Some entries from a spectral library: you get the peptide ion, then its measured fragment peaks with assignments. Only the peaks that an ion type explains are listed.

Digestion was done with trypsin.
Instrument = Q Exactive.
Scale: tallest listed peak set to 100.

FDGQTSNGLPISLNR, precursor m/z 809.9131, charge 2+
120.081 13 imm. F
175.120 5 y1
186.088 5 int GQ
235.108 4 a2
263.104 15 b2
287.137 4 int GQT
289.163 9 y2
301.116 4 int DGQ
320.125 4 b3
402.248 5 y3
430.174 2 b4-H2O
448.184 5 b4
489.280 19 y4
531.225 3 b5-H2O
549.238 4 b5
602.368 3 y5
682.396 4 y6-NH3
699.418 100 y6
790.310 2 b8-NH3
807.333 2 b8
812.502 6 y7
869.526 24 y8
903.394 1 b9-NH3
983.568 17 y9
1053.578 4 y10-NH3
1070.598 33 y10
1154.624 4 y11-NH3
1171.648 31 y11
1356.727 2 y13
Conf.: 0.99